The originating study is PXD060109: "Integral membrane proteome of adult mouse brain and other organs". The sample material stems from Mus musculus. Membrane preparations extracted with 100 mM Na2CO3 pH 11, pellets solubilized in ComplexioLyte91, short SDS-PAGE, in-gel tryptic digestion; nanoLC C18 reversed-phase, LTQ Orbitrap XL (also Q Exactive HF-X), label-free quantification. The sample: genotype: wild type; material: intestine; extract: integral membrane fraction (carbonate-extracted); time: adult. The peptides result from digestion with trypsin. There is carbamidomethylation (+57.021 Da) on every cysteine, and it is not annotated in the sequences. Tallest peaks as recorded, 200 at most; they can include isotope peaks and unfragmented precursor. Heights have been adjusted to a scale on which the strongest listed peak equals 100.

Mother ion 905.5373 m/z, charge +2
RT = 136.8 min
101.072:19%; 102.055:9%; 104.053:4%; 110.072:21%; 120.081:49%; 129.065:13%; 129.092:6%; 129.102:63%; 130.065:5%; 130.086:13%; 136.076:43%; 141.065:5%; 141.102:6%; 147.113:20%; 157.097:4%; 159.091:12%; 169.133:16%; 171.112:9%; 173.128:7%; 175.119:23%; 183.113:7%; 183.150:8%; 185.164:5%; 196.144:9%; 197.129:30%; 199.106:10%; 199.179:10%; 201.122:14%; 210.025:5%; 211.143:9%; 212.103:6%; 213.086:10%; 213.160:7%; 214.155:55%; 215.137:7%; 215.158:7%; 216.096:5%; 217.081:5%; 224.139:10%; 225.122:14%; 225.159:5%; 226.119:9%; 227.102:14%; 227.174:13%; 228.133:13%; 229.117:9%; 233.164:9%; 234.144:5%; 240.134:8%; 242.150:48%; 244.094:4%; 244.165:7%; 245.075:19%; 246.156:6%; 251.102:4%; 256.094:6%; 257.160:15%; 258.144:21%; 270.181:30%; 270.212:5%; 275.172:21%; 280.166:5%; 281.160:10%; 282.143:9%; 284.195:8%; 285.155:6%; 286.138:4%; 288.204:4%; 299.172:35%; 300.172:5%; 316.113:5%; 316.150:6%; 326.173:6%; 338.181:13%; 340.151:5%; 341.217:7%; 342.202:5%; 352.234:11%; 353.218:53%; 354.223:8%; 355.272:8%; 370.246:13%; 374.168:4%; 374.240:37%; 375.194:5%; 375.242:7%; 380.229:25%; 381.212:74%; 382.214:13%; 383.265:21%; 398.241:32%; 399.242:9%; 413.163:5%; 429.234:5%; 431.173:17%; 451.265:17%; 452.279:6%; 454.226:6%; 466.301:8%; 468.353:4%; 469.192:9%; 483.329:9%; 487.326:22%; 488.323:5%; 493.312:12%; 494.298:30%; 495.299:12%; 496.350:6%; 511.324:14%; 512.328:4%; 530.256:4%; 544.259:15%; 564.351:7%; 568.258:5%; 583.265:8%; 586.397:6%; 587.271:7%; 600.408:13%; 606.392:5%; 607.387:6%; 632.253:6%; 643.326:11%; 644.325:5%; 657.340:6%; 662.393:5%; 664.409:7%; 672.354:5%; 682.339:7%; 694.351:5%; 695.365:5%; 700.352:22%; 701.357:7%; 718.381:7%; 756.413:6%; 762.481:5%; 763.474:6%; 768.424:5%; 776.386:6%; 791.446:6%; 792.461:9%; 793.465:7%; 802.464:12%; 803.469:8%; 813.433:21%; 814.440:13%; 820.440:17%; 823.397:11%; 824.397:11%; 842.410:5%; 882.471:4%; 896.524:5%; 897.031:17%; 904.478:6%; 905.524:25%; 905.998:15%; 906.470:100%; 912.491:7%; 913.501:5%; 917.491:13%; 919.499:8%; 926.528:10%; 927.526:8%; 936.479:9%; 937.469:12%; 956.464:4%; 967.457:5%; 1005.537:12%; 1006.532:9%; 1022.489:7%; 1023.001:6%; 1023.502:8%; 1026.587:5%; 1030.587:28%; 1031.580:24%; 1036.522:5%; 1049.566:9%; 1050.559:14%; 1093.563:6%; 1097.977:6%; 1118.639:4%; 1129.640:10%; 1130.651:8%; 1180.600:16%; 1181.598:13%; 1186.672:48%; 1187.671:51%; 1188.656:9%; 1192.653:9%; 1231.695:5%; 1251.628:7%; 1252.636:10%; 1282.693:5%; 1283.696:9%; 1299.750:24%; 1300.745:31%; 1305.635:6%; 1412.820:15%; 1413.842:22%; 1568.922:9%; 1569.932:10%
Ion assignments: 101.072 a1, 129.102 y1-H2O, 130.086 y1-NH3, 147.113 y1, 157.097 int(GV), 171.112 int(IG), 185.164 int(VL-CO), 199.179 int(LL-CO), 201.122 int(LD-CO), 213.160 int(VL), 214.155 a2, 215.158 a2+i, 224.139 b2-H2O, 225.122 b2-NH3, 227.174 int(LL), 228.133 int(VQ), 229.117 int(LD), 242.150 b2, 257.160 y2-H2O, 258.144 y2-NH3, 270.181 int(IGV), 275.172 y2, 281.160 b3-H2O, 282.143 b3-NH3, 284.195 int(LLG), 299.172 b3, 300.172 b3+i, 316.150 int(LDS), 341.217 int(IVQ), 342.202 int(DII), 370.246 a4, 374.240 y3, 375.242 y3+i, 380.229 b4-H2O, 381.212 b4-NH3, 382.214 b4-NH3+i, 383.265 int(IGVL), 398.241 b4, 399.242 b4+i, 429.234 int(SDII), 483.329 a5, 487.326 y4, 493.312 b5-H2O, 494.298 b5-NH3, 495.299 b5-NH3+i, 511.324 b5, 512.328 b5+i, 600.408 y5, 606.392 b6-H2O, 607.387 b6-NH3, 664.409 b7-NH3, 762.481 b8-H2O, 763.474 b8-NH3, 802.464 y7, 803.469 y7+i, 896.524 precursor-H2O(2+), 897.031 precursor-NH3(2+), 917.491 y8, 1030.587 y9, 1129.640 y10, 1130.651 y10+i, 1186.672 y11, 1187.671 y11+i, 1192.653 b12-H2O, 1299.750 y12, 1300.745 y12+i, 1412.820 y13, 1568.922 y15, 1569.932 y15+i
Best candidate: QIGVLLGVLDSDIIVQK
Confidence: firm, 99%
Other candidates: none
Mods: none | Calculated monoisotopic mass: 1809.0612 Da | Precursor error: -0.6 ppm | Matched intensity: 47% | Bond coverage: 14 of 16 | Order not fixed by the main ion series: Q1-I2, S11-D12